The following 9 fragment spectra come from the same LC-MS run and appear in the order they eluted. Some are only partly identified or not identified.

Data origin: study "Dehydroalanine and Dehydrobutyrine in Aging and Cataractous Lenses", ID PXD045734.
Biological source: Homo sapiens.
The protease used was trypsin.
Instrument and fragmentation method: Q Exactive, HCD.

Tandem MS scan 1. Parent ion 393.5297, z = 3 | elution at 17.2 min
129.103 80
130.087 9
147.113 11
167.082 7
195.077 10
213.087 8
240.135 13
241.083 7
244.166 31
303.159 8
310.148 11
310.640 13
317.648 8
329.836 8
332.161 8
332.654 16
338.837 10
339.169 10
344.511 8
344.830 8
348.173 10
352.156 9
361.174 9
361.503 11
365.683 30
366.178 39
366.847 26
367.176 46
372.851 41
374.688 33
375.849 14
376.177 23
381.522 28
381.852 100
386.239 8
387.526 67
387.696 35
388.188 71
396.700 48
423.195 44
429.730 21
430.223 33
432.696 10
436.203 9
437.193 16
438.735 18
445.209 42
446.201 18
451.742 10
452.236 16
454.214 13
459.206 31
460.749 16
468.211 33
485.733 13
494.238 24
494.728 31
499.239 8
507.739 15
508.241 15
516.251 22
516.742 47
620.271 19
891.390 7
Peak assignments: nothing assigned
Assignment: unassigned

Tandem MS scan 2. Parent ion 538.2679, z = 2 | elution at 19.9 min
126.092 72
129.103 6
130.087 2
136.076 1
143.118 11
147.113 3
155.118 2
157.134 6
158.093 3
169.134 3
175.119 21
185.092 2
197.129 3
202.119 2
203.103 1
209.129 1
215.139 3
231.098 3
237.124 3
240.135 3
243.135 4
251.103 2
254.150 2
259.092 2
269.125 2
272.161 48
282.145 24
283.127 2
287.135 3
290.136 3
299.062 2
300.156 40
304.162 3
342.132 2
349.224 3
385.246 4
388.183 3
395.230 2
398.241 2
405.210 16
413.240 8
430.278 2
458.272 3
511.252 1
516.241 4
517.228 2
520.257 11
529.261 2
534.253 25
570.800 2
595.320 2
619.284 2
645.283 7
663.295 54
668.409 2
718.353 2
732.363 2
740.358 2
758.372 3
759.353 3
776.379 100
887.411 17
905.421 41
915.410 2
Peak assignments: 126.092 = Imm-K(ac)-NH3 | 143.118 = a1+ | 158.093 = y1-NH3+ | 175.119 = y1+ | 203.103 = internal ET-CO | 215.139 = internal EI-CO | 231.098 = internal ET | 243.135 = internal EI | 259.092 = internal EE | 272.161 = a2+ | 282.145 = b2-H2O+ | 283.127 = b2-NH3+ | 287.135 = y2-NH3+ | 300.156 = b2+ | 304.162 = y2+ | 385.246 = a3+ | 388.183 = y3-NH3+ | 395.230 = b3-H2O+ | 405.210 = y3+ | 413.240 = b3+ | 516.241 = y4-H2O+ | 517.228 = y4-NH3+ | 529.261 = prec-H2O++ | 534.253 = y4+ | 645.283 = y5-H2O+ | 663.295 = y5+ | 758.372 = y6-H2O+ | 759.353 = y6-NH3+ | 776.379 = y6+ | 887.411 = y7-H2O+ | 905.421 = y7+
Assignment: K[Acetyl]EIEETER
Assignment confidence: probable, 95%
Molecular formula: C44H74N12O19
Backbone bonds with an ion: 7 of 7
From protein: Filensin (BFSP1, Q12934)
Position in protein: 276-283

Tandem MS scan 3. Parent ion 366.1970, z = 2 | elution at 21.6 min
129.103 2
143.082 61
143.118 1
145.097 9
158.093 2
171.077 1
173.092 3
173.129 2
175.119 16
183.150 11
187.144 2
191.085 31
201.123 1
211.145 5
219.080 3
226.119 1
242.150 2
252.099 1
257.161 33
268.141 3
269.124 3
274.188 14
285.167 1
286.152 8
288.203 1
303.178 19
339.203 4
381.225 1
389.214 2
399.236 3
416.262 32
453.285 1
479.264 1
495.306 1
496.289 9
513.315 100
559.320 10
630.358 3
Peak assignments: 158.093 = y1-NH3+ | 175.119 = y1+ | 183.150 = internal PL-CO | 191.085 = a2+ | 211.145 = internal PL | 219.080 = b2+ | 242.150 = internal LGA | 257.161 = y5++ | 285.167 = y3-H2O+ | 286.152 = y3-NH3+ | 303.178 = y3+ | 339.203 = internal PLGA | 399.236 = y4-NH3+ | 416.262 = y4+ | 496.289 = y5-NH3+ | 513.315 = y5+
Assignment: SMPLGAR
Assignment confidence: favoured, 80%

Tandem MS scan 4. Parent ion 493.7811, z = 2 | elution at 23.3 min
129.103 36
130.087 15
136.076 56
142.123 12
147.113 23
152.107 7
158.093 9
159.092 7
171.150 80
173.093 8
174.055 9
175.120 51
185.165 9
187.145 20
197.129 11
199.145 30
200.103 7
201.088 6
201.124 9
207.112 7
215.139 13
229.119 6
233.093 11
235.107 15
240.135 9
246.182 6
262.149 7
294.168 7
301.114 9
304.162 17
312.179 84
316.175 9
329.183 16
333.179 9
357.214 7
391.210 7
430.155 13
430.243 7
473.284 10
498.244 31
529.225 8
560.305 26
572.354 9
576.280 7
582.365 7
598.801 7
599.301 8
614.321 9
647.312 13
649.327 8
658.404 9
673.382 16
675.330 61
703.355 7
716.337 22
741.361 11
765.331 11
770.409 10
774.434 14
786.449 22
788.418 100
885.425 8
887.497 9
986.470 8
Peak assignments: 129.103 = y1-H2O+ | 130.087 = y1-NH3+ | 147.113 = y1+ | 171.150 = a2+ | 199.145 = b2+ | 301.114 = internal GDQ | 357.214 = y3-H2O+ | 675.330 = y6+ | 770.409 = y7-H2O+ | 788.418 = y7+
Assignment: VVLGDQDLK
Assignment confidence: favoured, 80%

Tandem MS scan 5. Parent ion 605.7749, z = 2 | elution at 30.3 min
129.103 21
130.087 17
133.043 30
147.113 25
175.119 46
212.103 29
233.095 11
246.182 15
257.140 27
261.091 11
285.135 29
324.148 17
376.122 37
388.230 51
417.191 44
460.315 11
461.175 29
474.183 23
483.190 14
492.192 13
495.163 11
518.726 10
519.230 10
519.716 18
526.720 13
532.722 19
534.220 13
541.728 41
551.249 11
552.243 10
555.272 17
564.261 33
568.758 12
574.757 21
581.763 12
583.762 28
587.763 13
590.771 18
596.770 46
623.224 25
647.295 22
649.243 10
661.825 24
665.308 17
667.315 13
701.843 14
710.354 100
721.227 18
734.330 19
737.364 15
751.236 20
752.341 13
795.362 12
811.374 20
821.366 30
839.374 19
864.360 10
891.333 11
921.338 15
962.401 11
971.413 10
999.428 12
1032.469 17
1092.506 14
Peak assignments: nothing assigned
Assignment: not identified

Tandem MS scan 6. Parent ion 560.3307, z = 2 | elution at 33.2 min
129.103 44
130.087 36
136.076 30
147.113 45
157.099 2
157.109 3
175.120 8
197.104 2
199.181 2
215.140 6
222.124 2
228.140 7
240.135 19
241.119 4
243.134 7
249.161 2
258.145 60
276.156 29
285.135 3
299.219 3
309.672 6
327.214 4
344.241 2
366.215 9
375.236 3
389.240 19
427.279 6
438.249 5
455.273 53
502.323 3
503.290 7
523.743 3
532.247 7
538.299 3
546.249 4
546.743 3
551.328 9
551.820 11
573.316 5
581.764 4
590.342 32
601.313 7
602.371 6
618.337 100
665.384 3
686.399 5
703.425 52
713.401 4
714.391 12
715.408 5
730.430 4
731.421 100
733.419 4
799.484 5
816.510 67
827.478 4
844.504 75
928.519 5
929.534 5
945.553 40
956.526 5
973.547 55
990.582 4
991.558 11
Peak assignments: 129.103 = y1-H2O+ | 130.087 = y1-NH3+ | 136.076 = Imm-Y | 147.113 = y1+ | 215.140 = internal LE-CO | 243.134 = internal LE | 258.145 = y2-H2O+ | 276.156 = y2+ | 309.672 = b4++ | 366.215 = b5++ | 389.240 = y3+ | 502.323 = y4+ | 551.328 = prec-H2O++ | 551.820 = prec-NH3++ | 590.342 = a4+ | 601.313 = b4-NH3+ | 618.337 = b4+ | 703.425 = a5+ | 714.391 = b5-NH3+ | 731.421 = b5+ | 816.510 = a6+ | 827.478 = b6-NH3+ | 844.504 = b6+ | 945.553 = a7+ | 956.526 = b7-NH3+ | 973.547 = b7+
Assignment: K[Acetyl]YQRLLEK
Assignment confidence: favoured, 65%

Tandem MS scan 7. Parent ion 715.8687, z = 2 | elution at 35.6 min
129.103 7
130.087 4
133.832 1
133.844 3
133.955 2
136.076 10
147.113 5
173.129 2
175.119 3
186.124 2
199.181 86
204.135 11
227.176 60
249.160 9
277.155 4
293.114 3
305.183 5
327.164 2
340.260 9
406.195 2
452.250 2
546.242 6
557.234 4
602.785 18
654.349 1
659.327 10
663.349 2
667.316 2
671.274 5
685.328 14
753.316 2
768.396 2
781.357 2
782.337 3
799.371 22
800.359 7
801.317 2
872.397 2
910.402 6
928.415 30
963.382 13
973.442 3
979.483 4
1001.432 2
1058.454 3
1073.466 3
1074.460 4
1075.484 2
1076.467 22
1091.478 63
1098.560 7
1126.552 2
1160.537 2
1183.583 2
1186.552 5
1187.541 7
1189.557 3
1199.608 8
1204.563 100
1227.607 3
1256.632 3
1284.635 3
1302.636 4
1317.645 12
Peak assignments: nothing assigned
Assignment: no confident match

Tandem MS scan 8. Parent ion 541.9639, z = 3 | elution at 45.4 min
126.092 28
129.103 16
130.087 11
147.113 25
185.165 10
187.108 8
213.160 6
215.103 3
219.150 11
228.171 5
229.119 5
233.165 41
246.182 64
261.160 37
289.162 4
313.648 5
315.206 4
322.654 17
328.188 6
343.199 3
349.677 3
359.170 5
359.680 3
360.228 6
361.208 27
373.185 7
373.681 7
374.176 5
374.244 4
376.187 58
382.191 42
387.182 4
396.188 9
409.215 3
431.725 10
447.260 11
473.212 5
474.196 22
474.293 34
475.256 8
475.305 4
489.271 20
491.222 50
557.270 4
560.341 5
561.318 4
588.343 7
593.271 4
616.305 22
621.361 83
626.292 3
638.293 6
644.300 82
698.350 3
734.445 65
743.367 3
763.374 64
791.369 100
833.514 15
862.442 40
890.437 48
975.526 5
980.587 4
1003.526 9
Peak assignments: 126.092 = Imm-K(ac)-NH3 | 129.103 = y1-H2O+ | 130.087 = y1-NH3+ | 147.113 = y1+ | 185.165 = internal VI-CO | 187.108 = internal DV-CO | 213.160 = internal VI | 215.103 = internal DV | 228.171 = y2-H2O+ | 229.119 = internal LD | 233.165 = internal IF-CO | 246.182 = y2+ | 261.160 = internal IF | 313.648 = b5-H2O++ | 322.654 = b5++ | 328.188 = internal LDV | 343.199 = y3-H2O+ | 359.170 = b3+ | 360.228 = internal FVI | 361.208 = y3+ | 374.244 = internal IFL | 376.187 = internal FLD | 387.182 = b6-H2O++ | 396.188 = b6++ | 474.196 = b4+ | 474.293 = y4+ | 475.256 = internal FLDV | 489.271 = internal IFLD | 557.270 = internal DRDK[Acetyl] | 616.305 = a5+ | 621.361 = y5+ | 626.292 = b5-H2O+ | 644.300 = b5+ | 734.445 = y6+ | 763.374 = a6+ | 791.369 = b6+ | 833.514 = y7+ | 862.442 = a7+ | 890.437 = b7+ | 975.526 = a8+ | 980.587 = y8+ | 1003.526 = b8+
Assignment: SDRDK[Acetyl]FVIFLDVK
Assignment confidence: secure, 99%
Molecular formula: C75H118N18O22
Backbone bonds with an ion: 10 of 12
From protein: Alpha-crystallin A chain (CRYAA, P02489)
Position in protein: 66-78

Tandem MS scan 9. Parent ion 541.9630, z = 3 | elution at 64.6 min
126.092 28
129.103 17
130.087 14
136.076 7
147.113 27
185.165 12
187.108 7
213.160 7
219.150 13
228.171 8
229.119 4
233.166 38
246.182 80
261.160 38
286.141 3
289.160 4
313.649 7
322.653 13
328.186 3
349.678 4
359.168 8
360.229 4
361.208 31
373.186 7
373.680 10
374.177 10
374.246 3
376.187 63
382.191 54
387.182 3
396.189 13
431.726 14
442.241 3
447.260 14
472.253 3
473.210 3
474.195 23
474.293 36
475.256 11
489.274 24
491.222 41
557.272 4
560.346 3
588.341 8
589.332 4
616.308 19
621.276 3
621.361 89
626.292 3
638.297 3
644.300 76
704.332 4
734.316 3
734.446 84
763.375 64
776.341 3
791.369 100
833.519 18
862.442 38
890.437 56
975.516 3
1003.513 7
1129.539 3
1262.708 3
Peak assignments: 126.092 = Imm-K(ac)-NH3 | 129.103 = y1-H2O+ | 130.087 = y1-NH3+ | 147.113 = y1+ | 185.165 = internal VI-CO | 213.160 = internal VI | 228.171 = y2-H2O+ | 229.119 = internal LD | 233.166 = internal IF-CO | 246.182 = y2+ | 261.160 = internal IF | 286.141 = internal DK[Acetyl] | 313.649 = b5-H2O++ | 322.653 = b5++ | 328.186 = internal LDV | 359.168 = b3+ | 360.229 = internal FVI | 361.208 = y3+ | 374.246 = internal IFL | 376.187 = internal FLD | 387.182 = b6-H2O++ | 396.189 = b6++ | 442.241 = internal RDK[Acetyl] | 474.195 = b4+ | 474.293 = y4+ | 475.256 = internal FLDV | 489.274 = internal IFLD | 557.272 = internal DRDK[Acetyl] | 616.308 = a5+ | 621.361 = y5+ | 626.292 = b5-H2O+ | 644.300 = b5+ | 734.446 = y6+ | 763.375 = a6+ | 791.369 = b6+ | 833.519 = y7+ | 862.442 = a7+ | 890.437 = b7+ | 1003.513 = b8+
Assignment: SDRDK[Acetyl]FVIFLDVK
Assignment confidence: secure, 99%
Molecular formula: C75H118N18O22
Backbone bonds with an ion: 10 of 12
From protein: Alpha-crystallin A chain (CRYAA, P02489)
Position in protein: 66-78